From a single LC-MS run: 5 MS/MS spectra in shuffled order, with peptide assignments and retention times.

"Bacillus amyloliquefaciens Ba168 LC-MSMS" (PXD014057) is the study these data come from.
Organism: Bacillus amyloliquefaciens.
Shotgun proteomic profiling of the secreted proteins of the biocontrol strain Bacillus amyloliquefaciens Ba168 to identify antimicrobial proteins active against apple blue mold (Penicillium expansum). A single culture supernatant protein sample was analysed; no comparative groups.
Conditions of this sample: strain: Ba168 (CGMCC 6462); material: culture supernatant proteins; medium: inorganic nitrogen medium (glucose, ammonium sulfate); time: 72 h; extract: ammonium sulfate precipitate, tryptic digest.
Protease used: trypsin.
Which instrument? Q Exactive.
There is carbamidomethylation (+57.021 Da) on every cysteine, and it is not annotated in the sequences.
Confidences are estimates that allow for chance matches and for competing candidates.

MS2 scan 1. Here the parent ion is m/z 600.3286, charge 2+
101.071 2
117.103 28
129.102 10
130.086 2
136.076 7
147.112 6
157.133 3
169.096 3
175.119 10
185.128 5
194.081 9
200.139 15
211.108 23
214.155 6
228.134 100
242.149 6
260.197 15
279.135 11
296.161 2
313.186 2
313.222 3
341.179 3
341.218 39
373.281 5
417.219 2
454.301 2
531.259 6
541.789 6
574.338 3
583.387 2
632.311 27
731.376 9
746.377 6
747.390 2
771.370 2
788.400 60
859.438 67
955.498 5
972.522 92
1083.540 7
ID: VQLAGVTNQNR [very strong]
Fragment ions:
101.071 Imm-Q
157.133 int(LA-CO)
175.119 y1+
185.128 int(LA)
200.139 a2+
211.108 b2-NH3+
214.155 int(QL-CO)
228.134 b2+
242.149 int(QL)
313.186 int(QLA)
313.222 a3+
341.218 b3+
417.219 y3+
531.259 y4+
541.789 y10-H2O++
632.311 y5+
731.376 y6+
771.370 y7-NH3+
788.400 y7+
859.438 y8+
955.498 y9-NH3+
972.522 y9+
Retention time: 28.8 min

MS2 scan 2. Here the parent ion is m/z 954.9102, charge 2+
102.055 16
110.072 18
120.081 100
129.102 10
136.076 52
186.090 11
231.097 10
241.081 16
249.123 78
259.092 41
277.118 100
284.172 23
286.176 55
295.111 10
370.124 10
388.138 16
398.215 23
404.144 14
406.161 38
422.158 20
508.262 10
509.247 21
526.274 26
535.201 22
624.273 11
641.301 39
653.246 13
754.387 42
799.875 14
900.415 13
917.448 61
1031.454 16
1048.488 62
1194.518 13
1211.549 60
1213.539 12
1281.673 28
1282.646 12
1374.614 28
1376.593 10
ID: FEEEYYMYLDQNHK [very strong]
Fragment ions:
102.055 Imm-E
110.072 Imm-H
120.081 Imm-F
129.102 y1-H2O+
136.076 Imm-Y
231.097 int(EE-CO)
241.081 int(EE-H2O)
249.123 a2+
259.092 int(EE)
277.118 b2+
284.172 y2+
295.111 int(YM)
370.124 int(EEE-H2O)
388.138 int(EEE)
398.215 y3+
404.144 int(EEY-H2O)
406.161 b3+
422.158 int(EEY)
508.262 y4-H2O+
509.247 y4-NH3+
526.274 y4+
535.201 b4+
624.273 y5-NH3+
641.301 y5+
754.387 y6+
900.415 y7-NH3+
917.448 y7+
1031.454 y8-NH3+
1048.488 y8+
1194.518 y9-NH3+
1211.549 y9+
1374.614 y10+
Retention time: 52.5 min

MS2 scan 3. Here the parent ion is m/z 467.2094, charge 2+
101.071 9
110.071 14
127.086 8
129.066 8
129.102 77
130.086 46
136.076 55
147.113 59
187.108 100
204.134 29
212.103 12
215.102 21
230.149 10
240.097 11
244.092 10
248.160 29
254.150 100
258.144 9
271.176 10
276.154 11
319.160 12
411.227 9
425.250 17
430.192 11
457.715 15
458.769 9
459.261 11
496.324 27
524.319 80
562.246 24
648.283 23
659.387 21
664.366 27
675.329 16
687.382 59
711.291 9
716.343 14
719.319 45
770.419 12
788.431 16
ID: DVAGADEEK [strong]
Fragment ions:
129.102 y1-H2O+
130.086 y1-NH3+
147.113 y1+
187.108 a2+
215.102 b2+
244.092 int(GAD)
258.144 a3+
276.154 y2+
648.283 y6+
719.319 y7+
Retention time: 14.1 min

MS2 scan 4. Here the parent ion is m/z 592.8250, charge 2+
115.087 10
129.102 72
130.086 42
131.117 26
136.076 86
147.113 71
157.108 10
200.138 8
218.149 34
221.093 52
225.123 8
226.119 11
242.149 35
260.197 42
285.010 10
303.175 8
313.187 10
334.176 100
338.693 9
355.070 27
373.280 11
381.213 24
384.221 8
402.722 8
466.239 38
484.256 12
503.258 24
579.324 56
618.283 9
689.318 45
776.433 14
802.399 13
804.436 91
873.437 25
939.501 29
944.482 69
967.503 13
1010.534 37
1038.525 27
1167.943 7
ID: RPPDLPQYAK [very strong]
Fragment ions:
129.102 y1-H2O+
130.086 y1-NH3+
136.076 Imm-Y
147.113 y1+
200.138 y2-H2O+
218.149 y2+
226.119 int(PQ)
338.693 b6++
381.213 y3+
402.722 b7++
466.239 b4+
484.256 b8++
579.324 b5+
804.436 b7+
939.501 a8+
967.503 b8+
1010.534 y9-H2O+
1038.525 b9+
Retention time: 31.8 min

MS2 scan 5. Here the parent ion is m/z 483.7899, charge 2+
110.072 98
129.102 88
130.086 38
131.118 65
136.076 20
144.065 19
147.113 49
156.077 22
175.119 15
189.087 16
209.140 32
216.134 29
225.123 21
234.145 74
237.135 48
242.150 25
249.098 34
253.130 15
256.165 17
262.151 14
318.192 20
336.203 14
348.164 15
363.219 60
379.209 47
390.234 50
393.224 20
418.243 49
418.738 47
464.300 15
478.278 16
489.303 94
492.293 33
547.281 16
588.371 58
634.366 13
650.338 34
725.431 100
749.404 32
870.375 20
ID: IQHVVGVSK [very strong]
Fragment ions:
110.072 Imm-H
129.102 y1-H2O+
130.086 y1-NH3+
147.113 y1+
209.140 int(HV-CO)
216.134 y2-H2O+
225.123 b2-NH3+
234.145 y2+
237.135 int(HV)
242.150 b2+
256.165 int(VVG)
336.203 int(HVV)
363.219 y7++
379.209 b3+
390.234 y4+
393.224 int(HVVG)
418.243 y8-H2O++
418.738 y8-NH3++
478.278 b4+
489.303 y5+
588.371 y6+
634.366 b6+
725.431 y7+
Retention time: 18.6 min